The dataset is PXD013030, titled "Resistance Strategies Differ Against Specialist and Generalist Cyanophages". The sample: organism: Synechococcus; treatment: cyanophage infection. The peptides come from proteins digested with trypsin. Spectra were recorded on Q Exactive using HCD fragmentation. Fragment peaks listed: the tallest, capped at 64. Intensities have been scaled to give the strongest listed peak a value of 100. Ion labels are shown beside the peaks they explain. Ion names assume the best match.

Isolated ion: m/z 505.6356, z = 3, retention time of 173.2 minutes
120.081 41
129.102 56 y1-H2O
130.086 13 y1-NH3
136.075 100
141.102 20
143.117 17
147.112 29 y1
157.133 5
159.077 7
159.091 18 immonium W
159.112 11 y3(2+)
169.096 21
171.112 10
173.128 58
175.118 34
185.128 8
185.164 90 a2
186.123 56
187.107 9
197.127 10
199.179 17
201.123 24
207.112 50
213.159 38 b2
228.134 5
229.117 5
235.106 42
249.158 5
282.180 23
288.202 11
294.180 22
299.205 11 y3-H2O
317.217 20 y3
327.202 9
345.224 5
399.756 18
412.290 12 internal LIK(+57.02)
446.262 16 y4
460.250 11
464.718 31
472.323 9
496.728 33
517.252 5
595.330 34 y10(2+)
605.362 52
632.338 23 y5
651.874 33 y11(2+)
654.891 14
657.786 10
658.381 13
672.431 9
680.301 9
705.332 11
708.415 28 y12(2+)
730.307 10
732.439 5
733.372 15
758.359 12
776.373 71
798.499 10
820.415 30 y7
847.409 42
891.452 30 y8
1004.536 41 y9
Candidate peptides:
1) VLIK(+57.02)IASTWEGIK 90%
PTMs: carbamidomethylation on K4
Calculated mass: 1513.8868 Da
Explained intensity: 35%
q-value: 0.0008
Observed mass: 1513.885 Da
Stretches of unproven order: S7-T8, G11-I12